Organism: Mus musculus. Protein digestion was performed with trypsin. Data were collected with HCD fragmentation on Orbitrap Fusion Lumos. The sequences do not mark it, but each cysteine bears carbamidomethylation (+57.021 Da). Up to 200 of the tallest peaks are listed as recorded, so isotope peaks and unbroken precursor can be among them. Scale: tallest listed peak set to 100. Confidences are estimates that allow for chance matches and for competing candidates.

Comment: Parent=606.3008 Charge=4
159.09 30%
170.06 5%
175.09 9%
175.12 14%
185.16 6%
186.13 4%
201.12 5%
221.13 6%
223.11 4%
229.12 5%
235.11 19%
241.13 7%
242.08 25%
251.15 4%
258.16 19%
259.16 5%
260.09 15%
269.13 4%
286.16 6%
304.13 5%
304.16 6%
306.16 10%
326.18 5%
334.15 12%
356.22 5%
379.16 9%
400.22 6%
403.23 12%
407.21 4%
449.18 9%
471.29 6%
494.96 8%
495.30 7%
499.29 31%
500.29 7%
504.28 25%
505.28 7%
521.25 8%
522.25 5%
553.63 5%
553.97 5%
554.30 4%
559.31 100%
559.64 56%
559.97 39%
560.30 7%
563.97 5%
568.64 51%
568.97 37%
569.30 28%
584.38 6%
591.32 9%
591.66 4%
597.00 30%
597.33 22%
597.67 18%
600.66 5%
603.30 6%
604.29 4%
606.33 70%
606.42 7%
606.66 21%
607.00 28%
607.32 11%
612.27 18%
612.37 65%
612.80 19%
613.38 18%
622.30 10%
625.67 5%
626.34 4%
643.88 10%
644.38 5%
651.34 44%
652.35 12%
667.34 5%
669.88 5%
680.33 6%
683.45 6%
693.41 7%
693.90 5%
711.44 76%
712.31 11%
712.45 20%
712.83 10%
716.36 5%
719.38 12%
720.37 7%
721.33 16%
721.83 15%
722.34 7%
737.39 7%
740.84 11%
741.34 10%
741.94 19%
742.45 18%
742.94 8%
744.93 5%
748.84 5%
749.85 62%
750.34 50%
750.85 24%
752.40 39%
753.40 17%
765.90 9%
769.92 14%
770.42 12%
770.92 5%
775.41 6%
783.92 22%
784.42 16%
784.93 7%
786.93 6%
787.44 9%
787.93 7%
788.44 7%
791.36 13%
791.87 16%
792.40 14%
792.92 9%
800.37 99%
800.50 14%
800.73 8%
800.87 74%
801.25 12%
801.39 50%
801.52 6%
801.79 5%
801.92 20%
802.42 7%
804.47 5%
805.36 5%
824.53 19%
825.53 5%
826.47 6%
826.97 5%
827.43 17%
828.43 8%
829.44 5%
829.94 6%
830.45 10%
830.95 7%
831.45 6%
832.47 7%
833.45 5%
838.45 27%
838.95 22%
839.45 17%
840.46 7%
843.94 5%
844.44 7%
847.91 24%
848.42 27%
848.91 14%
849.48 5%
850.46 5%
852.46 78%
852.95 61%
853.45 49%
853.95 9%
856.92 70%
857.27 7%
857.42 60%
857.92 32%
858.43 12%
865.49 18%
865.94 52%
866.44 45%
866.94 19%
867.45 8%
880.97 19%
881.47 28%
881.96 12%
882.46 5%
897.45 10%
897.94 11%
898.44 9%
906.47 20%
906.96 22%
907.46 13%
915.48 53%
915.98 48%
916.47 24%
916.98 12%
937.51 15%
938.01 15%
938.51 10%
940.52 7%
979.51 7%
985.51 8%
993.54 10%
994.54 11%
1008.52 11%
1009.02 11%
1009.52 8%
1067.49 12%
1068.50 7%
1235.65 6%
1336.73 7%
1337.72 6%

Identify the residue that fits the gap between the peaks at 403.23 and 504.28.
Difference 101.05, in line with threonine (T) (residue mass 101.05).

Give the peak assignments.
159.09 → imm W
175.12 → y1
242.08 → b3-H2O
260.09 → b3
286.16 → y2-H2O
304.16 → y2
326.18 → y5^2
403.23 → y3
449.18 → int DFW
504.28 → y4
505.28 → y4 iso1
651.34 → y5
652.35 → y5 iso1
737.39 → y11^2
752.40 → y6
753.40 → y6 iso1
765.90 → y12^2
792.92 → y13-NH3^2
856.92 → y14-H2O^2
857.42 → y14-H2O^2 iso1
857.92 → y14-H2O^2 iso2
865.49 → y7
865.94 → y14^2
866.44 → y14^2 iso1
906.47 → y15-H2O^2
906.96 → y15-NH3^2
907.46 → y15-NH3^2 iso1
915.48 → y15^2
915.98 → y15^2 iso1
916.47 → y15^2 iso2
916.98 → y15^2 iso3
993.54 → y8
994.54 → y8 iso1
1008.52 → y16^2
1009.02 → y16^2 iso1
1009.52 → y16^2 iso2
1235.65 → y9
1336.73 → y10

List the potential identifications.
GSDFWVEAGHTK(gg)QLTFTVER
Est. probability: 99%

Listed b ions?
b3.